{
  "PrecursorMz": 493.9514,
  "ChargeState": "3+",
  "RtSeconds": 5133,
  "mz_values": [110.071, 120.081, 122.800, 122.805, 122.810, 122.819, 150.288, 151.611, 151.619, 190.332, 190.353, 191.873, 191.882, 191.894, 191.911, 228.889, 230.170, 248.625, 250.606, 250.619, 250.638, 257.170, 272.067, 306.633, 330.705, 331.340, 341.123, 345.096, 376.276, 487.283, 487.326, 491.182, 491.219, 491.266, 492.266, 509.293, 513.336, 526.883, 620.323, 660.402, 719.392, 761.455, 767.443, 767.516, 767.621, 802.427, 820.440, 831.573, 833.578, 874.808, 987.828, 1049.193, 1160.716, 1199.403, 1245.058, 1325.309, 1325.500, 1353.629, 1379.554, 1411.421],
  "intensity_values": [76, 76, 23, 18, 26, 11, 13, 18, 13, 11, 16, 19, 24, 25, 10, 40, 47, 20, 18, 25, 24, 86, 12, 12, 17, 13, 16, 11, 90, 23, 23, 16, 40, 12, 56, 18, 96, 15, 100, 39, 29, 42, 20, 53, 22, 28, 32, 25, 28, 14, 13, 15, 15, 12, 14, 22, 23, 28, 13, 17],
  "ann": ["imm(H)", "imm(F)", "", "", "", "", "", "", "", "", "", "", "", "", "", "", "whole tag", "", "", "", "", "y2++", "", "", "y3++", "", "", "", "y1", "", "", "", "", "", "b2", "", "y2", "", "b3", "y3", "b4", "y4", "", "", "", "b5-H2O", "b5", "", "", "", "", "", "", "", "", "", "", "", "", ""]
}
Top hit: [TMT6plex]-FDQVTFHK[TMT6plex]
Assignment confidence: 0.99
Chemical formula: C64[13C]8H108N14[15N]2O17
Calculated monoisotopic mass: 1478.8287 Da
Precursor error: +2.4 ppm
Intensity explained: 47%
Protein: ribonuclease H (BWR10_12915, A0A0D6U711)
Protein positions: 125-132
Order not fixed by the main ion series: F1-D2

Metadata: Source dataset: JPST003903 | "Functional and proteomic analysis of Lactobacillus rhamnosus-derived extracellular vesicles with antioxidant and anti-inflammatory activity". The sample was prepared from Lacticaseibacillus rhamnosus. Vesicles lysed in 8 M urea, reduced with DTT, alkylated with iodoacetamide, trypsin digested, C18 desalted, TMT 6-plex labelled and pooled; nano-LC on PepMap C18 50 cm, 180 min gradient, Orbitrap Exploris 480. The sample: strain: BS-Pro-8 (KCTC 15876BP); material: bacterial vesicles (extracellular vesicles and cell-derived vesicles, pooled); method: TMT 6-plex, nano-LC C18, Orbitrap Exploris 480; tmt channels: extracellular vesicles and cell-derived vesicles. The peptides come from proteins digested with trypsin. Peptide fragmentation: HCD.